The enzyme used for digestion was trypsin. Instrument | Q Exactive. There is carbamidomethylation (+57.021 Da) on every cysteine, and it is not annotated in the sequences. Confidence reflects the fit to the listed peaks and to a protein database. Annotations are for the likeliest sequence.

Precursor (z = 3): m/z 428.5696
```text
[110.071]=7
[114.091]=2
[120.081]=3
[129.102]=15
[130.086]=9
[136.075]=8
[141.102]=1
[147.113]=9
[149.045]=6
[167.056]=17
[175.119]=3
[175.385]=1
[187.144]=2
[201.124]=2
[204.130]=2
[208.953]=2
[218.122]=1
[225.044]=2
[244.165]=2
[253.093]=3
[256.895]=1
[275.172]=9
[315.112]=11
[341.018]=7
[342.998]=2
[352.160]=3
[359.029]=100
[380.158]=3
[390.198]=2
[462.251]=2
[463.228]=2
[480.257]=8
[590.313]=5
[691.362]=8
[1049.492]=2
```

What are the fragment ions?
147.113 y_1, 275.172 y_3, 390.198 y_4, 590.313 y_6, 691.362 y_7, 480.257 b_4, 129.102 y_1-H2O, 130.086 y_1-NH3, 201.124 y_2-NH3, 462.251 b_4-H2O, 463.228 b_4-NH3, 352.160 VDH internal, 110.071 imm(H)

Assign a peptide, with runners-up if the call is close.
- KVDHLTSLDGAK (confidence 0.99)

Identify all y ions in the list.
y1, y3, y4, y6 and y7.

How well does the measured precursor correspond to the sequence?
The theoretical m/z is 428.5700, which gives an error of -0.9 ppm.